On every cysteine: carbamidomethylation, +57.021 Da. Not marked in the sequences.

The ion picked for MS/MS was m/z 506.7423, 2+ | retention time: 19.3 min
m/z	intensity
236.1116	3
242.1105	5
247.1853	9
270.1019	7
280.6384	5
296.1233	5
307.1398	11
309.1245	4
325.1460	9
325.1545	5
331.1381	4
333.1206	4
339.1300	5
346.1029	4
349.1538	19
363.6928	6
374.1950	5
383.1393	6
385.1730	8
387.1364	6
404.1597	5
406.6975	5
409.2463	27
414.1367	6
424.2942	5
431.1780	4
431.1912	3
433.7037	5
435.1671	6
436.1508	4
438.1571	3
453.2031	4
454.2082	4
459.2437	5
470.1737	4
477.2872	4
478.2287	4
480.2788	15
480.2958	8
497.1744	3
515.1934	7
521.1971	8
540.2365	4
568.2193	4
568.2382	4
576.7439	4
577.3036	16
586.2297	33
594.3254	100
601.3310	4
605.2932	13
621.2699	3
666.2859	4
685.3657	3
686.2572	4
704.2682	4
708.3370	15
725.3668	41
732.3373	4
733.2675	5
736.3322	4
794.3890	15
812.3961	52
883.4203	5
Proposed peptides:
#1 EASMNAYVK | 99%
Precursor error: +0.5 ppm
Bonds covered: 6 of 8
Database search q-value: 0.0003
From protein: TetR-family transcriptional regulator (CCNA_00337, A0A0H3C524)
Location: 87-95
Precursor neutral mass: 1011.470 Da
Residues whose order the peaks leave open: Y7-K9
Annotated peaks:
236.1116	3	unassigned
242.1105	5	unassigned
247.1853	9	unassigned
270.1019	7	unassigned
280.6384	5	unassigned
296.1233	5	unassigned
307.1398	11	unassigned
309.1245	4	unassigned
325.1460	9	unassigned
325.1545	5	unassigned
331.1381	4	unassigned
333.1206	4	SMN internal
339.1300	5	unassigned
346.1029	4	unassigned
349.1538	19	unassigned
363.6928	6	unassigned
374.1950	5	unassigned
383.1393	6	unassigned
385.1730	8	unassigned
387.1364	6	unassigned
404.1597	5	ASMN internal
406.6975	5	y7^2+
409.2463	27	y3
414.1367	6	unassigned
424.2942	5	unassigned
431.1780	4	unassigned
431.1912	3	unassigned
433.7037	5	y8-NH3^2+
435.1671	6	unassigned
436.1508	4	unassigned
438.1571	3	unassigned
453.2031	4	unassigned
454.2082	4	unassigned
459.2437	5	unassigned
470.1737	4	unassigned
477.2872	4	unassigned
478.2287	4	unassigned
480.2788	15	y4
480.2958	8	unassigned
497.1744	3	unassigned
515.1934	7	b5-H2O
521.1971	8	unassigned
540.2365	4	unassigned
568.2193	4	unassigned
568.2382	4	unassigned
576.7439	4	unassigned
577.3036	16	y5-NH3
586.2297	33	b6-H2O
594.3254	100	y5
601.3310	4	unassigned
605.2932	13	unassigned
621.2699	3	unassigned
666.2859	4	unassigned
685.3657	3	unassigned
686.2572	4	unassigned
704.2682	4	unassigned
708.3370	15	y6-NH3
725.3668	41	y6
732.3373	4	unassigned
733.2675	5	unassigned
736.3322	4	unassigned
794.3890	15	y7-H2O
812.3961	52	y7
883.4203	5	y8

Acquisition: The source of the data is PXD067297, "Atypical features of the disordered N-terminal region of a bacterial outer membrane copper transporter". Sample from Caulobacter vibrioides NA1000. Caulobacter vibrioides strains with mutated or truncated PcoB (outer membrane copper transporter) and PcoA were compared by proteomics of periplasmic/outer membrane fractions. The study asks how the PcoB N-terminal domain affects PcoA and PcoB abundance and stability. Recorded for this sample: strain: NA1000; medium: PYE. Cleavage enzyme: trypsin. The instrument was timsTOF Pro.